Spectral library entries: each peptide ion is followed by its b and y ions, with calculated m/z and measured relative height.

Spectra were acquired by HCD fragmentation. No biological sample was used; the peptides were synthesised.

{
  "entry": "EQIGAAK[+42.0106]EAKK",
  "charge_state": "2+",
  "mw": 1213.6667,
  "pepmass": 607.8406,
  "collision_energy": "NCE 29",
  "mass_to_charge": [147.1128,258.1085,275.2078,346.2449,371.1925,394.2372,422.7480,428.2140,475.2875,479.2900,499.2511,543.3193,570.2882,645.3930,716.4301,787.4672,844.4887,957.5728,1068.5684],
  "intensity": [8,55,5,6,10,3,16,2,7,32,5,5,5,14,31,15,100,58,2],
  "ion": ["y1","b2","y2","y3","b3","y7 2+","y8 2+","b4","y4","y9 2+","b5","y10 2+","b6","y5","y6","y7","y8","y9","b10"]
}

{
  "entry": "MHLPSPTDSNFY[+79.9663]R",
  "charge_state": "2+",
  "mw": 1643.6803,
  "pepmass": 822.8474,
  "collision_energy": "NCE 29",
  "mass_to_charge": [175.1190,269.1067,382.1907,540.2133,566.2755,583.7293,632.2557,688.7977,757.3272,766.2920,879.4029,881.3189,982.3666,1079.4193,1166.4514,1263.5042,1376.5883],
  "intensity": [2,77,94,4,3,2,7,15,5,13,2,2,1,11,8,100,14],
  "ion": ["y1","b2","b3","y8 2+","b5","y9 2+","y10 2+","y11 2+","y12 2+","y5","b8","y6","y7","y8","y9","y10","y11"]
}

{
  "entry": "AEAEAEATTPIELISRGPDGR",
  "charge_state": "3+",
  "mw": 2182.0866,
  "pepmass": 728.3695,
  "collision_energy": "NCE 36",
  "mass_to_charge": [175.1190,201.0870,232.1404,272.1241,401.1667,485.7751,501.2416,655.3647,705.8886,756.4125,791.9310,856.4523,891.9709,956.4922,992.0107],
  "intensity": [22,100,86,47,12,6,14,39,24,45,75,41,71,18,27],
  "ion": ["y1","b2","y2","b3","b4","y9 2+","y5","y12 2+","y13 2+","y14 2+","y15 2+","y16 2+","y17 2+","y18 2+","y19 2+"]
}

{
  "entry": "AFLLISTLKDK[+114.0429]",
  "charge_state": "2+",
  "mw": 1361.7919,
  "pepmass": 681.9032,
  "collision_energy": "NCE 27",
  "mass_to_charge": [219.1128,261.1557,332.1969,376.1827,445.2809,459.7664,504.2776,516.3084,558.3650,572.8505,617.3617,645.3970,646.3846,718.4094,746.4447,805.4414,859.5287,918.5255,1031.6095,1102.6506,1144.6936],
  "intensity": [28,6,71,9,50,2,16,2,14,6,14,3,2,22,1,100,1,70,32,4,8],
  "ion": ["b2","y1","b3","y2","b4","y7 2+","y3","y8 2+","b5","y9 2+","y4","b6","y10 2+","y5","b7","y6","b8","y7","y8","b10","y9"]
}

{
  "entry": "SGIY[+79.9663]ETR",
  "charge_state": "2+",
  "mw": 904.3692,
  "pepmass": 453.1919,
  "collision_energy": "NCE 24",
  "mass_to_charge": [145.0608,175.1190,258.1448,276.1666,381.1651,405.2092,409.6758,501.1745,630.2171,648.2389,761.3229,818.3444],
  "intensity": [9,4,9,15,77,12,47,5,5,100,17,7],
  "ion": ["b2","y1","b3","y2","y5 2+","y3","y6 2+","b4","b5","y4","y5","y6"]
}

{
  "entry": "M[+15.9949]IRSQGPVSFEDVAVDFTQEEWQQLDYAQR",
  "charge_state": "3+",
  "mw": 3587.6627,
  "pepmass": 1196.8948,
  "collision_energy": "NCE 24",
  "mass_to_charge": [175.1190,303.1775,374.2146,417.2278,537.2780,624.8057,632.3185,652.3049,682.3192,689.3399,731.8534,765.3890,767.3719,797.3682,816.9061,874.4196,885.4611,893.4476,921.4263,947.9538,972.4931,978.9398,998.4777,1021.5061,1028.4740,1062.5070,1063.9926,1119.5615,1127.0282,1191.5496,1207.5854,1248.6041,1284.5892,1336.6281,1348.6185,1363.6311,1412.6478,1462.6995,1465.6707,1469.1898,1526.7032,1533.7366,1586.7284,1593.7292,1632.8051,1694.7769,1747.8319,1956.8722],
  "intensity": [31,50,84,7,68,6,16,100,32,6,25,52,41,8,26,16,30,74,7,9,13,5,5,68,8,17,9,17,15,64,53,12,12,43,8,13,15,26,29,8,7,10,5,12,13,12,5,10],
  "ion": ["y1","y2","y3","b3","y4","b11 2+","b5","y5","b12 2+","b6","b13 2+","y6","b14 2+","y12 2+","b15 2+","b16 2+","b8","y7","y14 2+","b17 2+","b9","y15 2+","b18 2+","y8","y16 2+","b19 2+","y17 2+","b10","b20 2+","b21 2+","y9","b11","b22 2+","y10","b23 2+","b12","b24 2+","b13","y11","b25 2+","b26 2+","b14","y27 2+","y12","b15","y13","b16","y15"]
}

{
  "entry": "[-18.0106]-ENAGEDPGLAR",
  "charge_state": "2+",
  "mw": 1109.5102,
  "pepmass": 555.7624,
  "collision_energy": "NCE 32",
  "mass_to_charge": [175.1190,226.0822,246.1561,257.1608,297.1194,354.1408,359.2401,416.2616,483.1834,513.3143,598.2103,628.3413,757.3839,814.4053,885.4424],
  "intensity": [6,11,11,6,19,14,3,5,2,100,2,25,6,12,1],
  "ion": ["y1","b2","y2","y5 2+","b3","b4","y3","y4","b5","y5","b6","y6","y7","y8","y9"]
}

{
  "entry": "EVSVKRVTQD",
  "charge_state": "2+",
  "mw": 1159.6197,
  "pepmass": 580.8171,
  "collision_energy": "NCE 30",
  "mass_to_charge": [134.0448,229.1183,262.1034,316.1503,363.1510,466.7616,514.2984,516.2958,618.3206,746.4155,798.4832,845.4839,932.5160],
  "intensity": [8,24,14,12,11,100,26,25,29,52,9,20,76],
  "ion": ["y1","b2","y2","b3","y3","y8 2+","b9 2+","y9 2+","y5","y6","b7","y7","y8"]
}

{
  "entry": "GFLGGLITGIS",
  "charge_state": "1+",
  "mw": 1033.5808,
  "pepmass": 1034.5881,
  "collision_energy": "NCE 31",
  "mass_to_charge": [318.1812,375.2027,377.2031,432.2242,490.2871,545.3082,658.3923,759.4399,816.4614,929.5455],
  "intensity": [19,15,11,54,8,100,24,12,29,14],
  "ion": ["b3","b4","y4","b5","y5","b6","b7","b8","b9","b10"]
}

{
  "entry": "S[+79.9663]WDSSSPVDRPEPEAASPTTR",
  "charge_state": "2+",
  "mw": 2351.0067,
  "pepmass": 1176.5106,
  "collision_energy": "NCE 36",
  "mass_to_charge": [175.1190,276.1666,474.2671,561.2991,578.2856,632.3362,656.3362,703.3734,713.8497,811.9103,855.4263,898.9423,929.4687,942.4583,999.9718,1093.0115,1155.5641],
  "intensity": [12,2,8,7,2,4,100,14,4,13,5,6,37,78,7,38,27],
  "ion": ["y1","y2","y4","y5","y11 2+","y6","y12 2+","y7","y13 2+","y15 2+","y16 2+","y17 2+","y9","y18 2+","y19 2+","y20 2+","y11"]
}